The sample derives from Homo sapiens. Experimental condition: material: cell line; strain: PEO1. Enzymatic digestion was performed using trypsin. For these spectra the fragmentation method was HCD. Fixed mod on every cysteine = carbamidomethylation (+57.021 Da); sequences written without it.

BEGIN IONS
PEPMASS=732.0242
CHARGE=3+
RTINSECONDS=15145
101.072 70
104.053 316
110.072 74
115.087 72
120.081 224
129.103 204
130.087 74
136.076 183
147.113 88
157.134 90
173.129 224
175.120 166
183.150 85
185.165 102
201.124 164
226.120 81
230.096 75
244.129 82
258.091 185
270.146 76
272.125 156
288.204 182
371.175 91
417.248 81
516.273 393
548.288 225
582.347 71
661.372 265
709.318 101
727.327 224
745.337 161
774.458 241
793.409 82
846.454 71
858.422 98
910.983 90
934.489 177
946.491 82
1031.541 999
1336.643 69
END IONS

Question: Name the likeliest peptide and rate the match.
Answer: DGVADSTVISSMPCLLMELR (99%)

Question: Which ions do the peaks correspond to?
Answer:
104.05: M immonium
173.13: int. TV-CO
175.12: y1
201.12: int. TV
230.10: int. PC-CO
244.13: a3
258.09: int. PC
272.13: b3
288.20: y2
371.18: int. PCL
417.25: y3
516.27: y8++
548.29: y4
661.37: y5
727.33: b8-H2O
745.34: b8
774.46: y6
858.42: b9
934.49: y7
1031.54: y8
1336.64: y11

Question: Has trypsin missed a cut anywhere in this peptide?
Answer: None.

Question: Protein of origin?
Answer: Protein ARK2N (ARK2N, Q96B23), residues 44 to 63.